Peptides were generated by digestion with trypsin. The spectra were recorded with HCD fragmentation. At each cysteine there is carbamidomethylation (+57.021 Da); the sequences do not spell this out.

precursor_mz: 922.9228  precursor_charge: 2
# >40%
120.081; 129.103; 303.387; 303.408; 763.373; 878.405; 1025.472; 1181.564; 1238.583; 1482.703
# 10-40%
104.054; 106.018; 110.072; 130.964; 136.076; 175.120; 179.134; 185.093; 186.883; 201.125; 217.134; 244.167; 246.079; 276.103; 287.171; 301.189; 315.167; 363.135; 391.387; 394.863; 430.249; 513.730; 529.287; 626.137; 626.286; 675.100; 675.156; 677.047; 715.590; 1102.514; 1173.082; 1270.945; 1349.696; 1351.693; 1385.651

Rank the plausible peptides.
{"SGMSPFGGVFDGNYQGPK": "almost certain, 99%"}

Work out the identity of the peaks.
immonium M	104.054
immonium F	120.081
y1-H2O	129.103
immonium Y	136.076
SP internal	185.093
y2	244.167
b3	276.103
y3	301.189
b4	363.135
y7	763.373
y8	878.405
y9	1025.472
y11	1181.564
y12	1238.583
y13	1385.651
y14	1482.703

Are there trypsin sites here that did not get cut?
None.

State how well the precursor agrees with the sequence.
Computed m/z 922.9172, giving +6.0 ppm error.

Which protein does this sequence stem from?
Uncharacterized protein, isoform C (Dmel\CG4230, M9PB41), residues 213 to 230.